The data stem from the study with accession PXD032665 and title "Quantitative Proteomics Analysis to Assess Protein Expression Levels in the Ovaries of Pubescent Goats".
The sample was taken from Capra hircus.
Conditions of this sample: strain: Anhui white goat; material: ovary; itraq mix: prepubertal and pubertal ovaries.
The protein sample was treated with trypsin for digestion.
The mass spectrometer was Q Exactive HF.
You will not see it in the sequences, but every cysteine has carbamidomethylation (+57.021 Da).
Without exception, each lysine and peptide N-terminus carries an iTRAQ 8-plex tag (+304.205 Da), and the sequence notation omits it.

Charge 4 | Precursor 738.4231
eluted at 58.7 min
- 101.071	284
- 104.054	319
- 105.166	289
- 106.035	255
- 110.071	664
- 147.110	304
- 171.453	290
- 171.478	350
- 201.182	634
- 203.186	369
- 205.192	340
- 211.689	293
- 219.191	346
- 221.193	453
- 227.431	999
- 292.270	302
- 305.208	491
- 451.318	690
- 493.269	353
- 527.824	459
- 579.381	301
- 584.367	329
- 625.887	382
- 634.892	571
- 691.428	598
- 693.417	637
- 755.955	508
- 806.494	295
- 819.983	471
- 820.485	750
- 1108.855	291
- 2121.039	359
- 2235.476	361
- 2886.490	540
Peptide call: GKPYLTLEQLMDFINQK (almost certain, 99%)
Mods: only the fixed ones
Elemental formula: C114[13C]21H220N31[15N]3O36S
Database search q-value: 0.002
Precursor neutral mass: 2949.663 Da
Ions assigned:
- 101.071	284 (imm Q)
- 104.054	319 (imm M)
- 105.166	289 (?)
- 106.035	255 (?)
- 110.071	664 (?)
- 147.110	304 (?)
- 171.453	290 (?)
- 171.478	350 (?)
- 201.182	634 (?)
- 203.186	369 (?)
- 205.192	340 (?)
- 211.689	293 (?)
- 219.191	346 (?)
- 221.193	453 (?)
- 227.431	999 (?)
- 292.270	302 (?)
- 305.208	491 (intact tag)
- 451.318	690 (y1)
- 493.269	353 (?)
- 527.824	459 (b4^2)
- 579.381	301 (y2)
- 584.367	329 (b5^2)
- 625.887	382 (b6-H2O^2)
- 634.892	571 (b6^2)
- 691.428	598 (b7^2)
- 693.417	637 (y3)
- 755.955	508 (b8^2)
- 806.494	295 (y4)
- 819.983	471 (b9^2)
- 820.485	750 (b9^2 13C)
- 1108.855	291 (?)
- 2121.039	359 (?)
- 2235.476	361 (?)
- 2886.490	540 (?)